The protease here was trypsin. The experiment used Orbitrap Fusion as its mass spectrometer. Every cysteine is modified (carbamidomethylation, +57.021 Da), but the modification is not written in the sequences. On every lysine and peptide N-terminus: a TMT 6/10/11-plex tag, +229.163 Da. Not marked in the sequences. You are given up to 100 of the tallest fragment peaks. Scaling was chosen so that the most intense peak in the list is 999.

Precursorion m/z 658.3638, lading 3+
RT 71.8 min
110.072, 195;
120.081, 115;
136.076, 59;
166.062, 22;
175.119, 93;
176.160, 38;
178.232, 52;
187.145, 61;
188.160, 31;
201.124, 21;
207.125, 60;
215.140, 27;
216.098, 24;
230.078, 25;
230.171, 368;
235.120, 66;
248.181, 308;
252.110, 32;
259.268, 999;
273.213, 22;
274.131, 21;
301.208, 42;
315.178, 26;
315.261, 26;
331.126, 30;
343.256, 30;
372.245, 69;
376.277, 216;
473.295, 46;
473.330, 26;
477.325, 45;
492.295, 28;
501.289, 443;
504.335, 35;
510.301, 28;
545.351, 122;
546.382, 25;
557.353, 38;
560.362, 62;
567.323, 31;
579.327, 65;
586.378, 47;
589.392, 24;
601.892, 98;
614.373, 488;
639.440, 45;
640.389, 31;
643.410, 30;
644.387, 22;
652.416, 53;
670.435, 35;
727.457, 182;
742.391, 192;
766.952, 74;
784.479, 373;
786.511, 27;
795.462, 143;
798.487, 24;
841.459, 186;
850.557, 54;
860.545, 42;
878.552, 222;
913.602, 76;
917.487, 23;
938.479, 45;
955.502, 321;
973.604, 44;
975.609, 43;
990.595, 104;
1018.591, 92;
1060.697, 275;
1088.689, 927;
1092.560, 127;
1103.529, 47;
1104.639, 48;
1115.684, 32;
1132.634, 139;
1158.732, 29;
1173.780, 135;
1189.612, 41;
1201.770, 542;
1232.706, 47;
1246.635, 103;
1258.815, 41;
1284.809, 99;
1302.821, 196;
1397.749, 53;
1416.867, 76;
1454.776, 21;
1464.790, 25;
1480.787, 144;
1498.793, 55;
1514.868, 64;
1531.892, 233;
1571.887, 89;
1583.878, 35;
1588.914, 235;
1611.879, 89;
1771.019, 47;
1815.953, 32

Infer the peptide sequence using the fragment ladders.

Taking the precursor at m/z 658.3638 with its charge of 3+, we get a neutral mass of 1972.070 Da.

Stepping through the y ions from the C-terminus, beginning from water plus a proton (19.018):
y1 175.119: +156.101 = R
y? 492.295: +317.176 = a gap of unknown composition
y? 579.327: +87.032 = S
y? 742.391: +163.064 = Y
y? 841.459: +99.068 = V
y? 955.502: +114.043 = N
y? 1092.560: +137.058 = H
y? 1189.612: +97.052 = P
y? 1246.635: +57.023 = G
From the last y ion to the intact peptide (MH+): 726.44 = a gap of unknown composition

With a proton (1.007) as the starting point, the b ladder from the N-terminus reads:
b1 301.208: +300.201 = A with the terminal +229.16
b2 372.245: +71.037 = A
b3 501.289: +129.044 = E
b4 614.373: +113.084 = L/I
b5 727.457: +113.084 = L/I
b6 784.479: +57.022 = G
b8 1018.591: +234.112 = a gap, perhaps A + Y, or F + S, or H + P
b9 1132.634: +114.043 = N

Together the steps give AAELLGPHNVYS[gap 317.176]R, with each open stretch written as its mass. Each L may be isoleucine.

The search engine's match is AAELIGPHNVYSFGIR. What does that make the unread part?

FGI weighs 317.174, for the gap of 317.176.
Whole peptide: calculated 1972.073 Da, measured 1972.070.

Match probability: 99%
Assigned peaks: {"110.072": "H immonium", "120.081": "F immonium", "136.076": "Y immonium", "175.119": "y1", "230.171": "whole tag", "273.213": "a1", "301.208": "b1", "372.245": "b2", "473.295": "a3", "492.295": "y4", "501.289": "b3", "579.327": "y5", "586.378": "a4", "614.373": "b4", "727.457": "b5", "742.391": "y6", "784.479": "b6", "841.459": "y7", "938.479": "y8-NH3", "955.502": "y8", "990.595": "a8", "1018.591": "b8", "1092.560": "y9", "1104.639": "a9", "1132.634": "b9", "1189.612": "y10", "1246.635": "y11"}